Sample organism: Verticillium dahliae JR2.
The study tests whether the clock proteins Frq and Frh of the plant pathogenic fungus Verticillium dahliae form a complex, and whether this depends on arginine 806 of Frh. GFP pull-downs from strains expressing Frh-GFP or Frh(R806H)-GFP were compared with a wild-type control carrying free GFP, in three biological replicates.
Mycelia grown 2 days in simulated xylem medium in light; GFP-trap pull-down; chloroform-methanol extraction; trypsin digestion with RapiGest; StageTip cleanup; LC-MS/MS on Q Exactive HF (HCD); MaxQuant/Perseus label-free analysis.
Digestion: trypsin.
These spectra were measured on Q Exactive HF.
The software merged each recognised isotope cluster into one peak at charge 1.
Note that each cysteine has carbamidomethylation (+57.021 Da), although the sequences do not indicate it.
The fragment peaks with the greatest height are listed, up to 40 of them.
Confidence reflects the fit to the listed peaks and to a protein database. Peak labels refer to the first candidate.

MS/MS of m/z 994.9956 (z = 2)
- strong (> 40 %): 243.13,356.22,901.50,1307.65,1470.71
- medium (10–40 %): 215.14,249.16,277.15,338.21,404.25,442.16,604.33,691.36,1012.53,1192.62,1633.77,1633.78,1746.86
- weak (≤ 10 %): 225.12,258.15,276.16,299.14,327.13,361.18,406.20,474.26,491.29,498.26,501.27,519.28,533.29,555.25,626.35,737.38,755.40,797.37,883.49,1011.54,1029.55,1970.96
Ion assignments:
mz,ion
276.16,y2 +EK
404.25,y3 +K
533.29,y4 +E
604.33,y5 +A
691.36,y6 +S
901.50,y8 +PL
1029.55,y9 +Q
1192.62,y10 +Y
1307.65,y11 +D
1470.71,y12 +Y
1633.77,y13 +Y
1746.86,y14 +L
243.13,b2 +EL
356.22,b3 +L
519.28,b4 +Y
797.37,b6 +YD
258.15,y2-H2O
883.49,y8-H2O
1011.54,y9-H2O
1012.53,y9-NH3
225.12,b2-H2O
338.21,b3-H2O
501.27,b4-H2O
215.14,a2
491.29,a4
249.16,int. LY-CO
277.15,int. LY
299.14,int. YY-CO
327.13,int. YY
442.16,int. YYD
498.26,int. PLSAE
555.25,int. LYYD
626.35,int. PLSAEK
Candidate: ELLYYDYQPLSAEKEK
Certainty: almost certain, 99%
Formula: C92H137N19O30
Calculated monoisotopic mass: 1987.9779 Da
Precursor mass error: -0.6 ppm
Intensity explained: 93%
Neutral mass: 1987.977 Da